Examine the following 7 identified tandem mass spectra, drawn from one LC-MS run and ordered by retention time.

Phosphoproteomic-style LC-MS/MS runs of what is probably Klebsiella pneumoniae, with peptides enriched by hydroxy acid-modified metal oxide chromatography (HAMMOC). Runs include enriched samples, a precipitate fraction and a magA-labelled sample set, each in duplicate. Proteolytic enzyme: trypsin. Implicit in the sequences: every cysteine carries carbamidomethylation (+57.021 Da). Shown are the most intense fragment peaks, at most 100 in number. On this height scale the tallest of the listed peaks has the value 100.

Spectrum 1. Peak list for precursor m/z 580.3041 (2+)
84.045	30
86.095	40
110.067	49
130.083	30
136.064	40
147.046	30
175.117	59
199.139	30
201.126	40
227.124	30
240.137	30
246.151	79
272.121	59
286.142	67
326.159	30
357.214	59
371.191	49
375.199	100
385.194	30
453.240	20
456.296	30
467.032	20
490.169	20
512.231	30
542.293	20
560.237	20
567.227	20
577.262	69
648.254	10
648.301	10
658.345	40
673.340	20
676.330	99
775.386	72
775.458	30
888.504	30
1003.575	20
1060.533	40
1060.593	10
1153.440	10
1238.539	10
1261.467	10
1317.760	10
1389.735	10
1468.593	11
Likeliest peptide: VGDIVVSDEAR (prob. 99%)
PTMs: none
Elemental formula: C48H82N14O19
Intensity explained: 54%
Backbone bonds with an ion: 8 of 10
Order taken from the database: G2-D3, S7-D8
What each peak is:
175.117 → y1 +R
246.151 → y2 +A
375.199 → y3 +E
577.262 → y5 +SD
676.330 → y6 +V
775.386 → y7 +V
888.504 → y8 +I
1060.533 → y10 +GD
272.121 → b3 +VGD
385.194 → b4 +I
560.237 → y5-NH3
357.214 → a4
286.142 → int GDI
84.045 → immonium E-H2O
86.095 → immonium L/I

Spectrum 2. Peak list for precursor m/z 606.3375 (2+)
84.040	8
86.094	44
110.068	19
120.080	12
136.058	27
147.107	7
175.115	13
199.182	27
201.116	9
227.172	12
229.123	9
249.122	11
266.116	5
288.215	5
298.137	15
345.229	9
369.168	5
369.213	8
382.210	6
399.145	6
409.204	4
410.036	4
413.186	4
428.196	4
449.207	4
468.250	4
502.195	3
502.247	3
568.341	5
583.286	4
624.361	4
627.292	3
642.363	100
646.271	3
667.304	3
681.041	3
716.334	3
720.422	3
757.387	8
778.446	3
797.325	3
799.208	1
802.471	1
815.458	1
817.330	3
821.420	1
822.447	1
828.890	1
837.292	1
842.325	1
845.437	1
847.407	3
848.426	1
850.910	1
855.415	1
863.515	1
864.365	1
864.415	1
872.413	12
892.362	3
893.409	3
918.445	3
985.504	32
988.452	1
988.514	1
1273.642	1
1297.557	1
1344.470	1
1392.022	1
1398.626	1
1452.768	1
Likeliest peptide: IIIDDPAEVAR (prob. 99%)
PTMs: none
Elemental formula: C53H90N14O18
Intensity explained: 57%
Backbone bonds with an ion: 6 of 10
Order taken from the database: P6-E8, V9-A10
What each peak is:
175.115 → y1 +R
345.229 → y3 +VA
642.363 → y6 +PAE
757.387 → y7 +D
872.413 → y8 +D
985.504 → y9 +I
227.172 → b2 +II
229.123 → y2-NH3
624.361 → y6-H2O
855.415 → y8-NH3
428.196 → y8-NH3++
199.182 → a2
298.137 → int PAE
468.250 → int PAEVA
86.094 → immonium L/I

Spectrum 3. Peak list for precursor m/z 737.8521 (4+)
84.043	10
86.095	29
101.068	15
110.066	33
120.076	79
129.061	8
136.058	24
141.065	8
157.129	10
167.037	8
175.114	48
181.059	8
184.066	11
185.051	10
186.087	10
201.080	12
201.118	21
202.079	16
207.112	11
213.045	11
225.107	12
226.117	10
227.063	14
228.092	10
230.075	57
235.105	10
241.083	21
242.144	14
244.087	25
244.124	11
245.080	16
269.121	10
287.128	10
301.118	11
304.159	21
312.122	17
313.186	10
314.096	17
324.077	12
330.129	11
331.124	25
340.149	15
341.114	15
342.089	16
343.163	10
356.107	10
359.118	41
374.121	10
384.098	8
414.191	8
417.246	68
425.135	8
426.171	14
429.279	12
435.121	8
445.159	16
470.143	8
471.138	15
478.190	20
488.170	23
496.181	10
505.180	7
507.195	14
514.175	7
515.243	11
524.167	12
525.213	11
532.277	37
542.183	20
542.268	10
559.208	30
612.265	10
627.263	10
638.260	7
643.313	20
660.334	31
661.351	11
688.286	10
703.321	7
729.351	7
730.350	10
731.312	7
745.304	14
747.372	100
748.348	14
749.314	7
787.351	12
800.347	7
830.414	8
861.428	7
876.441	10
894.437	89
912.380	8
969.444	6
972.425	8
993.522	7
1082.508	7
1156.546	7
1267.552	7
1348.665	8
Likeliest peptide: NDEEAIQLANDSHYGLGGAVFSQDIER (prob. 99%)
PTMs: none
Elemental formula: C125H190N36O47
Intensity explained: 59%
Backbone bonds with an ion: 14 of 26
Order taken from the database: N1-D2, I6-Q7, L8-Y14, G15-A19
What each peak is:
175.114 → y1 +R
304.159 → y2 +E
417.246 → y3 +I
532.277 → y4 +D
660.334 → y5 +Q
747.372 → y6 +S
894.437 → y7 +F
993.522 → y8 +V
1348.665 → y13
230.075 → b2 +ND
359.118 → b3 +E
488.170 → b4 +E
559.208 → b5 +A
800.347 → b7 +IQ
287.128 → y2-NH3
515.243 → y4-NH3
643.313 → y5-NH3
729.351 → y6-H2O
730.350 → y6-NH3
876.441 → y7-H2O
213.045 → b2-NH3
341.114 → b3-H2O
342.089 → b3-NH3
470.143 → b4-H2O
471.138 → b4-NH3
542.183 → b5-NH3
969.444 → b19-H2O++
202.079 → a2
331.124 → a3
186.087 → int AN
207.112 → int FS-CO
227.063 → int DE-H2O
235.105 → int FS
245.080 → int DE
301.118 → int AND
312.122 → int EEA-H2O
313.186 → int AIQ
330.129 → int EEA
356.107 → int DEE-H2O
374.121 → int DEE
445.159 → int DEEA
478.190 → int FSQD
84.043 → immonium E-H2O
86.095 → immonium L/I
101.068 → immonium Q

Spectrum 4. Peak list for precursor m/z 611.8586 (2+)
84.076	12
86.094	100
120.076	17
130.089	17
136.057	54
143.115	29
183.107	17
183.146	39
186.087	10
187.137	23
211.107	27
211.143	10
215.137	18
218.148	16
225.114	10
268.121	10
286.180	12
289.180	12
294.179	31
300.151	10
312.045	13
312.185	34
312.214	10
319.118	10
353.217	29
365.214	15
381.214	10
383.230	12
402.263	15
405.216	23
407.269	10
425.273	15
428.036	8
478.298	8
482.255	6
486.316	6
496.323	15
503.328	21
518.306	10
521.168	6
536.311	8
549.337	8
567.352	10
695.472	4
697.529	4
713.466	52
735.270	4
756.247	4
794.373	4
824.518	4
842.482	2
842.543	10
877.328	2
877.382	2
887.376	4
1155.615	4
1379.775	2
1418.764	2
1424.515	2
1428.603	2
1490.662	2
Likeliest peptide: (-17.03)-QVGLEPITLAAK (prob. 99%)
PTMs: cyclisation to pyroglutamate on the N-terminus
Elemental formula: C56H95N13O17
Intensity explained: 50%
Backbone bonds with an ion: 8 of 11
Order taken from the database: Q1-V2, P6-I7, A11-K12
What each peak is:
218.148 → y2 +AK
289.180 → y3 +A
402.263 → y4 +L
503.328 → y5 +T
713.466 → y7 +PI
842.482 → y8 +E
478.298 → y9++ +L
211.107 → b2 +(-17.03)-QV
268.121 → b3 +G
381.214 → b4 +L
130.089 → y1-NH3
695.472 → y7-H2O
824.518 → y8-H2O
183.107 → a2
353.217 → a4
294.179 → int PIT-H2O
300.151 → int GLE
312.185 → int PIT
425.273 → int PITL
567.352 → int PITLAA
86.094 → immonium L/I

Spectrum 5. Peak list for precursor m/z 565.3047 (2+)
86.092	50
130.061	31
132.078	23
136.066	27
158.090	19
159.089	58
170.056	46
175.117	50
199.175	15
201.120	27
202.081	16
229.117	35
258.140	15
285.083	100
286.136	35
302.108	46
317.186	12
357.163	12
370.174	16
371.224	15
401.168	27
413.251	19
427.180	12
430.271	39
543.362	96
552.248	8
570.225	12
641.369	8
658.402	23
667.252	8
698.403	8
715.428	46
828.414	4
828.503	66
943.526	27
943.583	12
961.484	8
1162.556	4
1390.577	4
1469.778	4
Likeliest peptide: WDLGDIIAAR (prob. 99%)
PTMs: none
Elemental formula: C51H80N14O15
Intensity explained: 59%
Backbone bonds with an ion: 8 of 9
Order taken from the database: none
What each peak is:
175.117 → y1 +R
317.186 → y3 +AA
430.271 → y4 +I
543.362 → y5 +I
658.402 → y6 +D
715.428 → y7 +G
828.503 → y8 +L
943.526 → y9 +D
302.108 → b2 +WD
158.090 → y1-NH3
413.251 → y4-NH3
641.369 → y6-NH3
698.403 → y7-NH3
159.089 → a1
201.120 → int DL-CO
229.117 → int DL
286.136 → int DLG
401.168 → int DLGD

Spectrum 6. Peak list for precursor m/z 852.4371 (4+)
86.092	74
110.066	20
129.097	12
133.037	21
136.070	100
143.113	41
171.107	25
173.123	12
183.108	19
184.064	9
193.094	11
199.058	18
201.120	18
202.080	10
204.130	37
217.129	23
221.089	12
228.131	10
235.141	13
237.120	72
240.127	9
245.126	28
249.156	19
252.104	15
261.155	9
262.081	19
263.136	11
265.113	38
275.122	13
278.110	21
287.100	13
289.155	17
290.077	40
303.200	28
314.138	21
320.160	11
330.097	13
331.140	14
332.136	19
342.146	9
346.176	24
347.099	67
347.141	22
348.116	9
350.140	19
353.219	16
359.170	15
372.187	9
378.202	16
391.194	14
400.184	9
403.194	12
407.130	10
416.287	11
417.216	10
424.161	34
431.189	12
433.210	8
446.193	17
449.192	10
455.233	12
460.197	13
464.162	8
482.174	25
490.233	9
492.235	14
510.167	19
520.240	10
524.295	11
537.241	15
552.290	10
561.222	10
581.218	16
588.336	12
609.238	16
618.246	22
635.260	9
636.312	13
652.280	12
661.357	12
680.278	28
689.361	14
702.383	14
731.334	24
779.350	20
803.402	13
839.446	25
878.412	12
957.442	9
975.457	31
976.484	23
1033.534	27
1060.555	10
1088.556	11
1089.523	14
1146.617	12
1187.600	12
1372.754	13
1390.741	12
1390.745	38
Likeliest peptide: AVCEGYVYNSIGIVTYLNPFIGHHNGDIVGK (prob. 99%)
PTMs: only the fixed ones
Elemental formula: C155H232N40O45S
Intensity explained: 19%
Backbone bonds with an ion: 15 of 30
Order taken from the database: A1-V2, G5-Y6, Y8-N18, P19-F20, G26-D27, G30-K31
What each peak is:
204.130 → y2 +GK
303.200 → y3 +V
416.287 → y4 +I
588.336 → y6 +GD
702.383 → y7 +N
839.446 → y8 +H
976.484 → y9 +H
1033.534 → y10 +G
1146.617 → y11 +I
1390.741 → y13 +PF
171.107 → b2 +AV
331.140 → b3 +C
460.197 → b4 +E
680.278 → b6 +GY
779.350 → b7 +V
1372.754 → y13-H2O
143.113 → a2
652.280 → a6

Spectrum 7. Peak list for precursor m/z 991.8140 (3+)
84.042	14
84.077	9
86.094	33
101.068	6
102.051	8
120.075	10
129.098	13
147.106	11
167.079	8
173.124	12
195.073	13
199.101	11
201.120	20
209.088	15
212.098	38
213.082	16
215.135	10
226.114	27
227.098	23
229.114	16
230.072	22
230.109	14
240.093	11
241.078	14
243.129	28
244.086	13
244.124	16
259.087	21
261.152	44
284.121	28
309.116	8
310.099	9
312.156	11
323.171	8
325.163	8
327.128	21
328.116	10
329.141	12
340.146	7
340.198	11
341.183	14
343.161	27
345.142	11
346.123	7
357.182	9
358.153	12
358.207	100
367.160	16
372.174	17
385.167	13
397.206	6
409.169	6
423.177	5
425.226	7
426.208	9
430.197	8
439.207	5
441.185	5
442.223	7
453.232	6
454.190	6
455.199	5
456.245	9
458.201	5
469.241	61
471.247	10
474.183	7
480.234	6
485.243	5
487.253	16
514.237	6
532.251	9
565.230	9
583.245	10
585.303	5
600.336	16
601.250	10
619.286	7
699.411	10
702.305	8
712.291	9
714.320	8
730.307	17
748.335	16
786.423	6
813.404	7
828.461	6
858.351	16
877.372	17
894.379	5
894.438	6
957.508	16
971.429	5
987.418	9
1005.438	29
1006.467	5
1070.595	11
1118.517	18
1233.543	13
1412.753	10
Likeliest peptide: FPEGTSEEQIDQTVNDLIEEVIEPNK (prob. 99%)
PTMs: none
Elemental formula: C128H201N31O50
Intensity explained: 39%
Backbone bonds with an ion: 16 of 25
Order taken from the database: F1-T5, Q12-V14, N15-L17, N25-K26
What each peak is:
261.152 → y2 +NK
358.207 → y3 +P
487.253 → y4 +E
600.336 → y5 +I
699.411 → y6 +V
828.461 → y7 +E
957.508 → y8 +E
1070.595 → y9 +I
1412.753 → y12 +NDL
532.251 → b5
619.286 → b6 +S
748.335 → b7 +E
877.372 → b8 +E
1005.438 → b9 +Q
1118.517 → b10 +I
1233.543 → b11 +D
340.198 → y3-H2O
341.183 → y3-NH3
469.241 → y4-H2O
514.237 → b5-H2O
730.307 → b7-H2O
987.418 → b9-H2O
343.161 → int NDL
345.142 → int DQT
357.182 → int QID
430.197 → int TVND
471.247 → int DLIE
485.243 → int QIDQ
601.250 → int PEGTSE